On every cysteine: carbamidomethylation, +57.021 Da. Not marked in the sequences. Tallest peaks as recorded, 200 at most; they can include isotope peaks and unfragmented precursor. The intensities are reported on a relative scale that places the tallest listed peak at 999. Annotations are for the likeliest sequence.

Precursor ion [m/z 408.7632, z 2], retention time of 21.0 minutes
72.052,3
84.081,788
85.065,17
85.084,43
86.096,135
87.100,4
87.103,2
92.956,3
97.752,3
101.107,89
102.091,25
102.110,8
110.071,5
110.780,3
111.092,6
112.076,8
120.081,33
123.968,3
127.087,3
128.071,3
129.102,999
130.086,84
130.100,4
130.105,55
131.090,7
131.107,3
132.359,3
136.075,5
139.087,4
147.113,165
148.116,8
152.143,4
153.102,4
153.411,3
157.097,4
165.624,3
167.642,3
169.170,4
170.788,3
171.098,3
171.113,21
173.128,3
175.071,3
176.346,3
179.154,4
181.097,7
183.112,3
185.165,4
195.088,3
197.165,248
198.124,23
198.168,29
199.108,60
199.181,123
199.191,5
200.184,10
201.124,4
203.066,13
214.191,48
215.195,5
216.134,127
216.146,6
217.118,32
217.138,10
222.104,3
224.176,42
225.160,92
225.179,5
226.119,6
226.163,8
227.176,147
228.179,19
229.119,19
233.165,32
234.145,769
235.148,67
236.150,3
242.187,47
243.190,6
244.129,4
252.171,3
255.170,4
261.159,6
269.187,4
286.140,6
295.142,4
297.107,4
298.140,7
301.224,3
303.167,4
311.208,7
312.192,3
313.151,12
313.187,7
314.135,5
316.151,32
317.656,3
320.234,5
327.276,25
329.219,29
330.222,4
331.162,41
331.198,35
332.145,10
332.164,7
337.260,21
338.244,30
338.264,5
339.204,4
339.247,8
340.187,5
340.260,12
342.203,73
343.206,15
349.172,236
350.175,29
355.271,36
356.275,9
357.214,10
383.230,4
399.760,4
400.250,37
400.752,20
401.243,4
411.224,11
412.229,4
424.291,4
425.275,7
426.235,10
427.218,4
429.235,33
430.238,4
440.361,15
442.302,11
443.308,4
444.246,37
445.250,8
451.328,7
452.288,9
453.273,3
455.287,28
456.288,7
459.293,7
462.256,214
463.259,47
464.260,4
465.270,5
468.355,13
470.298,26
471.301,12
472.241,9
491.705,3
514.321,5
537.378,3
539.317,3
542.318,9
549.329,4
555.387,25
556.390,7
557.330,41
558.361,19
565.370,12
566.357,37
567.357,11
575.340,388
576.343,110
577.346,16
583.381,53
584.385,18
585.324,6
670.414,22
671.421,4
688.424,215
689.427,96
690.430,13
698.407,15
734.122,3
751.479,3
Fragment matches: 147.113 y1 +K; 234.145 y2 +S; 349.172 y3 +D; 462.256 y4 +L; 575.340 y5 +I; 688.424 y6 +I; 242.187 b2 +KI; 355.271 b3 +I; 468.355 b4 +L; 583.381 b5 +D; 670.414 b6 +S; 129.102 y1-H2O; 130.086 y1-NH3; 216.134 y2-H2O; 217.118 y2-NH3; 331.162 y3-H2O; 332.145 y3-NH3; 444.246 y4-H2O; 557.330 y5-H2O; 224.176 b2-H2O; 225.160 b2-NH3; 337.260 b3-H2O; 338.244 b3-NH3; 451.328 b4-NH3; 565.370 b5-H2O; 566.357 b5-NH3; 101.107 a1; 214.191 a2; 327.276 a3; 440.361 a4; 555.387 a5; 399.760 p-H2O++; 400.250 p-NH3++; 175.071 int(DS-CO); 199.181 int(II-CO); 201.124 int(LD-CO); 203.066 int(DS); 227.176 int(II); 229.119 int(LD); 298.140 int(LDS-H2O); 316.151 int(LDS); 340.260 int(IIL); 342.203 int(ILD); 429.235 int(ILDS); 455.287 int(IILD); 84.081 imm K-NH3; 86.096 imm L/I; 85.084 imm K-NH3 13C; 87.100 imm L/I 13C; 102.110 a1 13C; 130.105 y1-H2O 13C; 131.090 y1-NH3 13C; 131.107 y1-H2O 13C2; 148.116 y1 13C; 200.184 int(II-CO) 13C; 215.195 a2 13C; 217.138 y2-H2O 13C; 225.179 b2-H2O 13C; 226.163 b2-NH3 13C; 228.179 int(II) 13C; 235.148 y2 13C; 236.150 y2 13C2; 243.190 b2 13C; 332.164 y3-H2O 13C; 338.264 b3-H2O 13C; 339.247 b3-NH3 13C; 343.206 int(ILD) 13C; 350.175 y3 13C; 356.275 b3 13C; 400.752 p-NH3++ 13C; 430.238 int(ILDS) 13C; 445.250 y4-H2O 13C; 456.288 int(IILD) 13C; 463.259 y4 13C; 464.260 y4 13C2; 556.390 a5 13C; 567.357 b5-NH3 13C; 576.343 y5 13C; 577.346 y5 13C2; 584.385 b5 13C; 671.421 b6 13C; 689.427 y6 13C; 690.430 y6 13C2
Leading candidate: KIILDSK 99%
Modified residues: none; Molecular formula: C37H69N9O11; Precursor error: +0.2 ppm; Intensity explained: 86%; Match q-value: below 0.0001; Protein match: Phosphoglycerate kinase (pgk, A0A2D3L615); Protein's organism: Prevotella intermedia

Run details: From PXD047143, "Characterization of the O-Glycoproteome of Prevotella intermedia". Sample origin: Prevotella intermedia ATCC 25611 = DSM 20706. Digest: trypsin. Measurements were performed with Orbitrap Fusion Lumos as the instrument.